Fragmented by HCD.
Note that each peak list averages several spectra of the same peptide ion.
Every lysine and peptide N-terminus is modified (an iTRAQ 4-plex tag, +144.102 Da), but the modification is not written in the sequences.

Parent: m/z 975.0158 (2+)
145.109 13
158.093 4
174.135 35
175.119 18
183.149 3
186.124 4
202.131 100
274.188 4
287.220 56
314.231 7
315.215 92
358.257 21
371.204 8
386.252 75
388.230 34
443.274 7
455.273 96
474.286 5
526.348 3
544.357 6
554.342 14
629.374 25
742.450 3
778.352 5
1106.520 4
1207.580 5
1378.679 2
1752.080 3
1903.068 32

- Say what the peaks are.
  175.12 [y1 +R]; 274.19 [y2 +V]; 388.23 [y3 +N]; 778.35 [y7]; 1106.52 [y10 +SLQ]; 1207.58 [y11 +T]; 202.13 [b1 +G]; 315.22 [b2 +L]; 386.25 [b3 +A]; 629.37 [b6 +SVG]; 158.09 [y1-17]; 371.20 [y3-17]; 455.27 [b4-18]; 554.34 [b5-18]; 174.14 [a1]; 287.22 [a2]; 358.26 [a3]; 145.11 [cleaved tag]

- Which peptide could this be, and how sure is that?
  GLASVGLTSLQSGMDNVR (prob. 0.99)

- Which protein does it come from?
  Ferredoxin--nitrite reductase, chloroplastic (NIR1, Q39161), residues 185 to 202.

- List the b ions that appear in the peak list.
  b1, b2, b3 and b6.